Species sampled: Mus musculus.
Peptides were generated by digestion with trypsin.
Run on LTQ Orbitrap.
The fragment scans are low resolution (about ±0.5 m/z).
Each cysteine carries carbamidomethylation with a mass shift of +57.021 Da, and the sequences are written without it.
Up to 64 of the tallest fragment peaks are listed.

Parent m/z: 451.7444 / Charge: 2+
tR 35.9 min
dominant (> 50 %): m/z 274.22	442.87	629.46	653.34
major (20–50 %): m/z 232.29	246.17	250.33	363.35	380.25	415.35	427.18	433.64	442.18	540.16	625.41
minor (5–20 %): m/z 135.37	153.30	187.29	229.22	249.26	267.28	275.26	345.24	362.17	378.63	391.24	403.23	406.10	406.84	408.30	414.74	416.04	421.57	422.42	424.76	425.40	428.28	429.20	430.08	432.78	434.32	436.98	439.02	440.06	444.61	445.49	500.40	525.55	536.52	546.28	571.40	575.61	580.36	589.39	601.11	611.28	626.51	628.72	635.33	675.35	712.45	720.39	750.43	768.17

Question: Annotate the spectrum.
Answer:
153.30,y1 +K(+6)
250.33,y2 +P
363.35,y3 +I
500.40,y4 +H
629.46,y5 +E
408.30,y6 2+ +W
274.22,b2 +SW
403.23,b3 +E
653.34,b5 +HI
750.43,b6 +P
232.29,y2-H2O
635.33,b5-H2O
246.17,a2
625.41,a5
442.87,precursor-H2O 2+

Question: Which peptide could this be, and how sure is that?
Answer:
1. SWEHIPK(+6): very high

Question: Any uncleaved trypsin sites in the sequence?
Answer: There are none.